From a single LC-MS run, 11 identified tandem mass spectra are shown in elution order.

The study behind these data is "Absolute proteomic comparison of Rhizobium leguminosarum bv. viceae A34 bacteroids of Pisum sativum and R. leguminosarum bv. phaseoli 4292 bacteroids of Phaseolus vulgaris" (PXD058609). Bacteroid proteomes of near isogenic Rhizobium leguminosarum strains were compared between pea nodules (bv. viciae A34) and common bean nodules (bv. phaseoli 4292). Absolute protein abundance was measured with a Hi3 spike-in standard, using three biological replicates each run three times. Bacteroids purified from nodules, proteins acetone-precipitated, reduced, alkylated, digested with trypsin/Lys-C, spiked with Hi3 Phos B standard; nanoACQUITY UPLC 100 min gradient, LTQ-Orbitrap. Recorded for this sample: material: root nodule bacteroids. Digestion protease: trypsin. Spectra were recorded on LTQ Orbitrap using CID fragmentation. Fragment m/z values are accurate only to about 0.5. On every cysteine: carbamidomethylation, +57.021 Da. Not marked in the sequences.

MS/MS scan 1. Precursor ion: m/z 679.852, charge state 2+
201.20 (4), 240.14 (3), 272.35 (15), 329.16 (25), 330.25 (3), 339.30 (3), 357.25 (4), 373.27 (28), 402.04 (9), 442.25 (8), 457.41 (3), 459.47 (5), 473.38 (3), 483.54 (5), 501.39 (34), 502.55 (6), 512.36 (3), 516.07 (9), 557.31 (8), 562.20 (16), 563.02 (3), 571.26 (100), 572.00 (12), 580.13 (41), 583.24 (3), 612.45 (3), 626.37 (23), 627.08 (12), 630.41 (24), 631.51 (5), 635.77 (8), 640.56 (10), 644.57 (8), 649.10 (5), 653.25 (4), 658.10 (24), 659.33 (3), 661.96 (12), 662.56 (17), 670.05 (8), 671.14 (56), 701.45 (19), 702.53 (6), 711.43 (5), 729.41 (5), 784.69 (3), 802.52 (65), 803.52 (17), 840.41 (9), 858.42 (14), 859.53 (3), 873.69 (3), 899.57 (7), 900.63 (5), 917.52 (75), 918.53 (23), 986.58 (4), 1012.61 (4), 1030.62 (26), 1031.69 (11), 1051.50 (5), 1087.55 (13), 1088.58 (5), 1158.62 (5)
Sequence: AEQIDTAEKTPR, confident
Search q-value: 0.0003 | Observed mass: 1357.689 Da | Order taken from the database: P11-R12
Fragment matches: 201.20 b2 | 272.35 y2 | 329.16 b3 | 373.27 y3 | 402.04 y7++ | 442.25 b4 | 459.47 y8++ | 501.39 y4 | 502.55 y4 M+1 | 516.07 y9++ | 557.31 b5 | 580.13 y10++ | 612.45 y5-H2O | 630.41 y5 | 631.51 y5 M+1 | 644.57 y11++ | 671.14 precursor-H2O++ | 701.45 y6 | 702.53 y6 M+1 | 711.43 b7-H2O | 729.41 b7 | 802.52 y7 | 803.52 y7 M+1 | 840.41 b8-H2O | 858.42 b8 | 859.53 b8 M+1 | 899.57 y8-H2O | 917.52 y8 | 918.53 y8 M+1 | 986.58 b9 | 1012.61 y9-H2O | 1030.62 y9 | 1031.69 y9 M+1 | 1087.55 b10 | 1088.58 b10 M+1 | 1158.62 y10

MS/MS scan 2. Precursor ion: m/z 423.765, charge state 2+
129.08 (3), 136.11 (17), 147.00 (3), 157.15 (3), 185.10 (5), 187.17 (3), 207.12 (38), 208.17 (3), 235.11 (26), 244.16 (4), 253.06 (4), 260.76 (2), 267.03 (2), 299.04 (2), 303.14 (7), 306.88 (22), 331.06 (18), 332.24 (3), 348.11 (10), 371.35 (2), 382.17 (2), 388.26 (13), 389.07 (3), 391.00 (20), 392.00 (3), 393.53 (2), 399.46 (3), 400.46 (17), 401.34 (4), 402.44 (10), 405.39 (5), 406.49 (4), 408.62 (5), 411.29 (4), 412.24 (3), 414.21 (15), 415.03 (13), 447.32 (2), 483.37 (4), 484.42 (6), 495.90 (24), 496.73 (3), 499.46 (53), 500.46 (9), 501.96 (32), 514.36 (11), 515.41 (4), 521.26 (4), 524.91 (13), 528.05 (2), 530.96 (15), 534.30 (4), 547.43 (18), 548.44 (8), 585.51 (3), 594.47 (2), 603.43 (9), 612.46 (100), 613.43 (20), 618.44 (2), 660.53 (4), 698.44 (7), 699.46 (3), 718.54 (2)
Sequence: AYLVRPK, confident
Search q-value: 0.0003 | Observed mass: 845.515 Da | Order taken from the database: P6-K7
Fragment matches: 136.11 Y immonium | 207.12 a2 | 235.11 b2 | 244.16 y2 | 306.88 y5++ | 348.11 b3 | 388.26 y6++ | 400.46 y3 | 401.34 y3 M+1 | 447.32 b4 | 499.46 y4 | 500.46 y4 M+1 | 585.51 b5-H2O | 603.43 b5 | 612.46 y5 | 613.43 y5 M+1

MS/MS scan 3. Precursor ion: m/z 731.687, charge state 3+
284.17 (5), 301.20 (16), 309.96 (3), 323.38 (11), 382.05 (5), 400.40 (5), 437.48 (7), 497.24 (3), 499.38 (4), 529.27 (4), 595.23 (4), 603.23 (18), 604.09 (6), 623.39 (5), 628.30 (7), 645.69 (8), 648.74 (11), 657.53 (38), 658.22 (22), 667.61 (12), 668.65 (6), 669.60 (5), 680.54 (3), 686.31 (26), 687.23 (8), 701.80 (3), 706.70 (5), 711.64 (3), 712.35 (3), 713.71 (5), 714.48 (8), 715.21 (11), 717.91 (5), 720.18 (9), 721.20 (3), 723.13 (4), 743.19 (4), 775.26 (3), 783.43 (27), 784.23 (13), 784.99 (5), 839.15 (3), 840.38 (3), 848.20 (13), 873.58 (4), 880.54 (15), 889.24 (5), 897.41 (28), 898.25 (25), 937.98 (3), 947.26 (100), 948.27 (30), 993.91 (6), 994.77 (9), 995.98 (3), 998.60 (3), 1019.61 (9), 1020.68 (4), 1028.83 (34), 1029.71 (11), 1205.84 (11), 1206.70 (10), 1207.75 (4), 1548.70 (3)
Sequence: HYVVEHDNPNDIDRNISR, confident
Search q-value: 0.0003 | Observed mass: 2192.039 Da | Order taken from the database: P9-N10, I12-D13, R14-R18
Fragment matches: 301.20 b2 | 323.38 y5++ | 400.40 b3 | 437.48 y7++ | 499.38 b4 | 603.23 b10++ | 645.69 y5 | 648.74 y11-H2O++ | 657.53 y11++ | 686.31 y17+++ | 715.21 y12++ | 783.43 y13++ | 839.15 y14-H2O++ | 848.20 y14++ | 873.58 y7 | 880.54 b7 | 897.41 y15++ | 947.26 y16++ | 994.77 b8 | 1019.61 y17-H2O++ | 1028.83 y17++ | 1205.84 b10 | 1206.70 b10 M+1

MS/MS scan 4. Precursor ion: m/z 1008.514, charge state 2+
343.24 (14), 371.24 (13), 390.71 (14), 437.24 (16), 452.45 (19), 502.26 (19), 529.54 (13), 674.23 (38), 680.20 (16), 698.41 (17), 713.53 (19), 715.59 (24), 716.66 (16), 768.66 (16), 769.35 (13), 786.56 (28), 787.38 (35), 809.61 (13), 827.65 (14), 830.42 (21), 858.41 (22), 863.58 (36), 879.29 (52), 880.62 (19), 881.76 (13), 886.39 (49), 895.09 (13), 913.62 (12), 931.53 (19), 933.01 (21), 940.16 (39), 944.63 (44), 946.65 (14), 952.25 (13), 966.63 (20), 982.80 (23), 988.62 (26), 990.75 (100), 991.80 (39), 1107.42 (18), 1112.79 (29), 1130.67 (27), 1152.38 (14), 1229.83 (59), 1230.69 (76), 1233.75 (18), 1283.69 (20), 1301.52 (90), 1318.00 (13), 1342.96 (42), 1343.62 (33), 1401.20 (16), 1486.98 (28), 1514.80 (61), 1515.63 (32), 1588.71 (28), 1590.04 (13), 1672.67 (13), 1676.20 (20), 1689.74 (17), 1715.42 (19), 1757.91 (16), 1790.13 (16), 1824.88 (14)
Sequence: LKADSTVASKEVLGDMSGAH, confident
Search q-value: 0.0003 | Observed mass: 2015.013 Da | Order taken from the database: K2-D4, S5-V7, S9-E11, G14-D15, S17-G18, A19-H20
Fragment matches: 371.24 y4 | 502.26 y5 | 674.23 y7 | 698.41 b7-NH3 | 715.59 b7 | 768.66 b8-H2O | 769.35 b8-NH3 or y8-H2O | 786.56 b8 | 787.38 y8 | 886.39 y9 | 952.25 y19++ | 1112.79 b11-H2O | 1130.67 b11 | 1229.83 b12 | 1230.69 y12 | 1283.69 y13-H2O | 1301.52 y13 | 1342.96 b13 | 1514.80 b15 | 1515.63 b15 M+1 | 1588.71 y16 | 1757.91 y18-NH3 | 1790.13 b18

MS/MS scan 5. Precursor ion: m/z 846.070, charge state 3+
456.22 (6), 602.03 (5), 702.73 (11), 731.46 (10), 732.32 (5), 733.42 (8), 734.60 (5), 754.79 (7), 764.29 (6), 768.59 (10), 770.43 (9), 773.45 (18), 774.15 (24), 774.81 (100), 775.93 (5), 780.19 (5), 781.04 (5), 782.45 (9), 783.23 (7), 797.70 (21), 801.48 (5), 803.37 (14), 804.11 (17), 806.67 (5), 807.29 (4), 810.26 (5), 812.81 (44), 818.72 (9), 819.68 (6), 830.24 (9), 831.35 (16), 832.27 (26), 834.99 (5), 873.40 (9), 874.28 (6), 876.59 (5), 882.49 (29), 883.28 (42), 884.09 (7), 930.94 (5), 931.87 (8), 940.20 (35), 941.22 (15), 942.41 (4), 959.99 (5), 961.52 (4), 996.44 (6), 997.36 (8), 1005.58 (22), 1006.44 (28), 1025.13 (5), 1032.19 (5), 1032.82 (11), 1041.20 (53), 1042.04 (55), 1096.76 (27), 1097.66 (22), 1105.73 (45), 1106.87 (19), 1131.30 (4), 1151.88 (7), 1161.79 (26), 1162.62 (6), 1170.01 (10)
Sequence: TPQEAMDSLCGEQEKVMGRIEK, confident
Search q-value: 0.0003 | Observed mass: 2535.188 Da | Order taken from the database: S8-L9, G11-V16, M17-I20
Fragment matches: 456.22 b4 | 702.73 y12++ | 733.42 y6 | 734.60 y6 M+1 | 773.45 b7 or y13-H2O++ | 782.45 y13++ | 797.70 b21+++ | 812.81 y21+++ | 832.27 y7 or a8 | 882.49 y15++ | 940.20 y16++ | 1005.58 y17++ | 1041.20 y18++ | 1105.73 y19++ | 1131.30 b20++ | 1170.01 y20++

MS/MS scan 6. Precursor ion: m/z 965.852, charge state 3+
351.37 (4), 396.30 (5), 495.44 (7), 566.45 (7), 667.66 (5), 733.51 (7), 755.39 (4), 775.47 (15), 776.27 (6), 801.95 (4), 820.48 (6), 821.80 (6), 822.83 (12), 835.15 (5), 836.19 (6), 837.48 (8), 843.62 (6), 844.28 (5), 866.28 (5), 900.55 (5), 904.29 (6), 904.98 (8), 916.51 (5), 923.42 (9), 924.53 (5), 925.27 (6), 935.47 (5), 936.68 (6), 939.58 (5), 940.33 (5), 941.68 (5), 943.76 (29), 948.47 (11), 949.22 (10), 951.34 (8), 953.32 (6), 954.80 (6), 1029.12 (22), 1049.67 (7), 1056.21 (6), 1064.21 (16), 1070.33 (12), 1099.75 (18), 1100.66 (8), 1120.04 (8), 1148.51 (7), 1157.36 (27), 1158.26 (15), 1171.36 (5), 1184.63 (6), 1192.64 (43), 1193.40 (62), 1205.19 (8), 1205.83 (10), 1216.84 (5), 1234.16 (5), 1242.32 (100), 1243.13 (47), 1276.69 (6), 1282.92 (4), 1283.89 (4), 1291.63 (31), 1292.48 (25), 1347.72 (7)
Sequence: ANGAVVADAALGSIHSQKGVNDSQFLVVK, confident
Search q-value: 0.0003 | Observed mass: 2894.534 Da | Order taken from the database: A1-A4, A10-G12, S13-I14, S16-K18, G19-V20, N21-D22, Q24-K29
Fragment matches: 733.51 y6 | 820.48 y7 | 822.83 y24-H2O+++ or y24-NH3+++ | 843.62 y15++ | 943.76 y17++ | 1049.67 y9 | 1064.21 y20++ | 1099.75 y21++ | 1157.36 y22++ | 1192.64 y23++ | 1205.83 y11 | 1242.32 y24++ | 1291.63 y25++ | 1347.72 b15

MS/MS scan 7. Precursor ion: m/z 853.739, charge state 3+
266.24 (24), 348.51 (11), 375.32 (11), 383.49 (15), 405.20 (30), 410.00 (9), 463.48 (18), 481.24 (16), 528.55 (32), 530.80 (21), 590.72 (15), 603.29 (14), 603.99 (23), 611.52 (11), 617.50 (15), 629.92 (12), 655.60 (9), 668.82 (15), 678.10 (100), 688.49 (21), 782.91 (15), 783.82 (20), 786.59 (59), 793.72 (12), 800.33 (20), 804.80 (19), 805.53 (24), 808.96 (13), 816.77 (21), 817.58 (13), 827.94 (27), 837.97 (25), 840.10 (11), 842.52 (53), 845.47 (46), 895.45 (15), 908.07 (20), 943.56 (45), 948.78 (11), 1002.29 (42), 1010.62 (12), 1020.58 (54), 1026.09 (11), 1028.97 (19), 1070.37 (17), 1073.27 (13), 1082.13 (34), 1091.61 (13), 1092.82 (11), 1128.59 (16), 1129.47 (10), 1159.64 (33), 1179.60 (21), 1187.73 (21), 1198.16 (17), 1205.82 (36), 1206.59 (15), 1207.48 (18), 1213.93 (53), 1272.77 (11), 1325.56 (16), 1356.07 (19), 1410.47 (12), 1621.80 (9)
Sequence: AIGYSDADLDALPQSVQDGTYTMK, probable
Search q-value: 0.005 | Observed mass: 2558.195 Da | Order taken from the database: A1-G3, S5-L12, P13-V16, Q17-M23
Fragment matches: 405.20 b4 | 603.29 b12++ | 678.10 y12++ | 808.96 b16++ | 943.56 y8 | 1082.13 b21-H2O++ | 1159.64 y21++ | 1198.16 b23-H2O++ | 1205.82 b12 | 1207.48 b23++

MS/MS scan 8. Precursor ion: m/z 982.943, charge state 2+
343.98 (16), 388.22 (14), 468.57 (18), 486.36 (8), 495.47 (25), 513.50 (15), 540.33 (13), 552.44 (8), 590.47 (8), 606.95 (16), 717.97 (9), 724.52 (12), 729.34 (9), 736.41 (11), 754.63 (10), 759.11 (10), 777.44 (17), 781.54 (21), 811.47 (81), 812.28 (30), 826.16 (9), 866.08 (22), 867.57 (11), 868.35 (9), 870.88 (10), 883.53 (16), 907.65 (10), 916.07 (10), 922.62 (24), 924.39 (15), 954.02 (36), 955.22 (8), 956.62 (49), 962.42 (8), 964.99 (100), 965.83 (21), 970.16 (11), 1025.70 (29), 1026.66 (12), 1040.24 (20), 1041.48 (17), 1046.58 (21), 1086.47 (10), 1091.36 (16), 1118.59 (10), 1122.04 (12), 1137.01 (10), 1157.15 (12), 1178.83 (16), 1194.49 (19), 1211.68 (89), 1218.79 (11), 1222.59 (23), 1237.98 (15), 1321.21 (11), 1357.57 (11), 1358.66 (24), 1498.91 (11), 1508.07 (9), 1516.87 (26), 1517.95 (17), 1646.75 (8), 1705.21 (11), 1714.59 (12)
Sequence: TMTDGTFWTLSDNGFGSK, probable
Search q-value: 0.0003 | Observed mass: 1963.871 Da | Order taken from the database: T1-D4, G5-T6, D12-N13, G14-K18
Fragment matches: 495.47 y5 | 513.50 y10++ | 590.47 b6-NH3 | 724.52 y7 | 736.41 b7-H2O | 754.63 b7 | 759.11 y14++ | 811.47 y8 | 812.28 y8 M+1 | 922.62 b8-H2O | 924.39 y9 | 1025.70 y10 | 1026.66 y10 M+1 | 1211.68 y11 | 1358.66 y12 | 1516.87 y14 | 1517.95 y14 M+1 | 1646.75 a15

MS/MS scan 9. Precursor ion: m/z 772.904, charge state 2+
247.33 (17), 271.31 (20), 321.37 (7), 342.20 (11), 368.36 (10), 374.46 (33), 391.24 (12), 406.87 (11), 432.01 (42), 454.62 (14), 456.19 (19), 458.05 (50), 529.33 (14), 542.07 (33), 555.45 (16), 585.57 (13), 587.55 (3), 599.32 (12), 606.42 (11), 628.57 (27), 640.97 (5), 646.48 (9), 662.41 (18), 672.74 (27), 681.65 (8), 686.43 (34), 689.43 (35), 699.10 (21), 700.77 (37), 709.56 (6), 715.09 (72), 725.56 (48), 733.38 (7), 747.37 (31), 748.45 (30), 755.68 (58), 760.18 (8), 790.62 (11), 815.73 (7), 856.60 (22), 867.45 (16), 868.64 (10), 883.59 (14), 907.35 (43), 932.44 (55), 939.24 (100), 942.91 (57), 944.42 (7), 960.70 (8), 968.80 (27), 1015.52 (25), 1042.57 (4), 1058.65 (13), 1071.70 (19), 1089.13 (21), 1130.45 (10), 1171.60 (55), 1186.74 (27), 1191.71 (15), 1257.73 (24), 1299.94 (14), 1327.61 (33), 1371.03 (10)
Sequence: SAEEIAALAWEGVAK, probable
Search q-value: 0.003 | Observed mass: 1543.793 Da | Order taken from the database: S1-E3, E4-I5, A7-A9, G12-V13, A14-K15
Fragment matches: 374.46 y4 | 689.43 y6 | 856.60 b9 or y8-NH3 | 944.42 y9 | 1015.52 y10 | 1042.57 b10 | 1171.60 b11 | 1257.73 y12 | 1327.61 b13

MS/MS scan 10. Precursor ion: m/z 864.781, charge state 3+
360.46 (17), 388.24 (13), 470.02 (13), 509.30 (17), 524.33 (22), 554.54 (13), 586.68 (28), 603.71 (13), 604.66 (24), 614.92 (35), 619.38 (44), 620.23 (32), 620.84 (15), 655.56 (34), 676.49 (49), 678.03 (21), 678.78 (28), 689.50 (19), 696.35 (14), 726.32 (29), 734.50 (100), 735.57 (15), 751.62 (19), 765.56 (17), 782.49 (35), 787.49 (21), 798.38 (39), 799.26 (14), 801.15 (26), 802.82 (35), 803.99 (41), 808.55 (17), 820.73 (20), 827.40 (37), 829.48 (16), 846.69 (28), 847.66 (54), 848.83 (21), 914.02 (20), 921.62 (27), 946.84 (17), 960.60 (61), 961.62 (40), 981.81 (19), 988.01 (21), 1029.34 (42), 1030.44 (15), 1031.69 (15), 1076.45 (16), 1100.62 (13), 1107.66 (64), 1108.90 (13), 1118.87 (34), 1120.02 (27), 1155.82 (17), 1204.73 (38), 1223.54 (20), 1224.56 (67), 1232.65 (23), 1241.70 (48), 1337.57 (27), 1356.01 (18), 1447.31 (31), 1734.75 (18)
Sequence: ALGGIRDMGGTPDLMFIIDTNKEK, probable
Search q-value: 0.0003 | Observed mass: 2591.321 Da | Order taken from the database: A1-L2, I5-T11, P12-D13, T20-K24
Fragment matches: 554.54 y9++ | 619.38 y5 | 676.49 y11++ | 678.03 b14++ | 734.50 y6 | 735.57 y6 M+1 | 765.56 y20+++ | 782.49 y13++ | 829.48 y7-H2O | 847.66 y7 | 848.83 y7 M+1 | 960.60 y8 | 961.62 y8 M+1 | 1107.66 y9 | 1204.73 y22++ | 1241.70 b13

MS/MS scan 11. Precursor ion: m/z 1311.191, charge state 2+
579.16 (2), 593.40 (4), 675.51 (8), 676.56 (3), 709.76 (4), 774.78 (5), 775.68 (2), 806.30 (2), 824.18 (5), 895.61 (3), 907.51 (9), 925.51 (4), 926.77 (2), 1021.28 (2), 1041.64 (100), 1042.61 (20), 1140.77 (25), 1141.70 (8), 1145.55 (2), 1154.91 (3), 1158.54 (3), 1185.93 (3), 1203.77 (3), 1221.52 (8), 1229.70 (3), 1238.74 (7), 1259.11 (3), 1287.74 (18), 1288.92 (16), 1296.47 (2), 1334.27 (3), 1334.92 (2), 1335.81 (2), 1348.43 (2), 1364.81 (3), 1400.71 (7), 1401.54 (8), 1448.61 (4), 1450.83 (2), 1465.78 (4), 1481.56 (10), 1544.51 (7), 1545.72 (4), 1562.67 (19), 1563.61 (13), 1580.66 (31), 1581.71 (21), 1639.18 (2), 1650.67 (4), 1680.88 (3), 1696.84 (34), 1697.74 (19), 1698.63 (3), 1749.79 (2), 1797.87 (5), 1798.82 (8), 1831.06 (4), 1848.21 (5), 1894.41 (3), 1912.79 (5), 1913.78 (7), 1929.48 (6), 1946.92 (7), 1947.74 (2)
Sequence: AEMTLYDTPAQLFVPAVVTAENLK, probable
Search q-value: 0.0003 | Observed mass: 2620.367 Da | Order taken from the database: A1-M3, T4-D7, P9-Q11, P15-V18, T19-K24
Fragment matches: 675.51 y6 | 676.56 y6 M+1 | 806.30 b7-H2O | 824.18 b7 | 907.51 b8-H2O | 925.51 b8 | 1041.64 y10 | 1042.61 y10 M+1 | 1140.77 y11 | 1141.70 y11 M+1 | 1145.55 y21++ | 1221.52 b11 | 1287.74 y12 | 1288.92 y12 M+1 | 1400.71 y13 | 1481.56 b13 | 1562.67 b14-H2O | 1563.61 b14-H2O M+1 | 1580.66 b14 | 1581.71 b14 M+1 | 1696.84 y16 | 1697.74 y16 M+1 | 1797.87 y17 | 1946.92 b18 | 1947.74 b18 M+1